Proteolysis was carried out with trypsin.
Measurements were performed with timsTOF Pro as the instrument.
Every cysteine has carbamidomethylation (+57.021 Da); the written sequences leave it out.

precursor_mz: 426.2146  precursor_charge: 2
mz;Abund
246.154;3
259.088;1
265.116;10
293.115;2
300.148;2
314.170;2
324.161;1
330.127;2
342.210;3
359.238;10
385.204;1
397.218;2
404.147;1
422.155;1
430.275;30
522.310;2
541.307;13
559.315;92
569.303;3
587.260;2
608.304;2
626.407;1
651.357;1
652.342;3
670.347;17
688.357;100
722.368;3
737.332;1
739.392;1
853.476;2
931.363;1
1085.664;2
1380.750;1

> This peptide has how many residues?
It has 7 residues.

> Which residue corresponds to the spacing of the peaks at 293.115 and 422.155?
The peaks are 129.040 apart, matching glutamate (E) with residue mass 129.043.

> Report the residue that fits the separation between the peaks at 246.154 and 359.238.
The distance between the peaks is 113.084, which fits the residue mass of leucine or isoleucine (L/I), 113.084.

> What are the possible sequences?
YEEAIAR, 99%

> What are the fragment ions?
{"246.154": "y2", "265.116": "a2", "293.115": "b2", "314.170": "internal EAI", "330.127": "internal EEA", "342.210": "y3-17", "359.238": "y3", "385.204": "internal EAIA", "404.147": "b3-18", "422.155": "b3", "430.275": "y4", "541.307": "y5-18", "559.315": "y5", "670.347": "y6-18", "688.357": "y6"}

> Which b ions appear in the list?
b2 and b3.